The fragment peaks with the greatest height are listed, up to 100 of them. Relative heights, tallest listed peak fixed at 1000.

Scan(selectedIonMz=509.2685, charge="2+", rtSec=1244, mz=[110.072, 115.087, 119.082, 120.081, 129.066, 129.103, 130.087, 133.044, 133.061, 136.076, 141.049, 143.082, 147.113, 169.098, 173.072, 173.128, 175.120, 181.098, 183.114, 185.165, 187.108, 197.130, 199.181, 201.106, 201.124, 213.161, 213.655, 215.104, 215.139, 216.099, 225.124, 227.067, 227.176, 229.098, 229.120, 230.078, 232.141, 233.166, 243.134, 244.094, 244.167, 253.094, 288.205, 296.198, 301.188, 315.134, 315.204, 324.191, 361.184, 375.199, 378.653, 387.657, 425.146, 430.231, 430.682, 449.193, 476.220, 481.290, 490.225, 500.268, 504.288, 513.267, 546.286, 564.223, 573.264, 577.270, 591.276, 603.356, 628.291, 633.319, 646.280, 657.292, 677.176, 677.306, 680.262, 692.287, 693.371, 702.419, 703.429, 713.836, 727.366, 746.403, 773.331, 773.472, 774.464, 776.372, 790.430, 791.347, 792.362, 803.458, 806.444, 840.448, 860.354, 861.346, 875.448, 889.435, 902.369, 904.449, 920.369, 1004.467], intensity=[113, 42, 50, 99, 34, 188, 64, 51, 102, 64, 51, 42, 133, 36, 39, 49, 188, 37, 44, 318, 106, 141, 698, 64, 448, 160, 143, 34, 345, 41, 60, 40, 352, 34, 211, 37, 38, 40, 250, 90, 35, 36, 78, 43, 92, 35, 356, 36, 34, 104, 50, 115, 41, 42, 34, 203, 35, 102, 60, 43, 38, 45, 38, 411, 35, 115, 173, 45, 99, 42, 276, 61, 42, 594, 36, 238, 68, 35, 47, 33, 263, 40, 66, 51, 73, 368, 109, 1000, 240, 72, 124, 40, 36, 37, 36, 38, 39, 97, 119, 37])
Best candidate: LLVDM(ox)DPAK
Probability: 99%
Other possibilities: none found
PTMs: oxidation on M5
Formula: C44H76N10O15S
Monoisotopic mass: 1016.5212 Da
Share of listed intensity explained: 26%
Bond coverage: 7 of 8
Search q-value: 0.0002
Protein match: Mitochondrial enolase superfamily member 1 (enosf1, F1Q510)
Species: Danio rerio
Neutral mass: 1016.522 Da
Fragment ions: 147.11: y1 | 315.20: y3 | 430.23: y4 | 577.27: y5 | 692.29: y6 | 904.45: y8 | 227.18: b2 | 129.10: y1-H2O | 130.09: y1-NH3 | 201.12: y2-NH3 | 513.27: y5-CH4SO | 727.37: y7-CH4SO | 840.45: y8-CH4SO | 199.18: a2 | 500.27: precursor-H2O++

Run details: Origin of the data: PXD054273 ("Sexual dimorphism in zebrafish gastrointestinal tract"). Taxonomy: Danio rerio. Recorded for this sample: material: gastrointestinal tract. Proteins were subjected to digestion with trypsin. Instrument used: Q Exactive HF. Fragmentation used: HCD.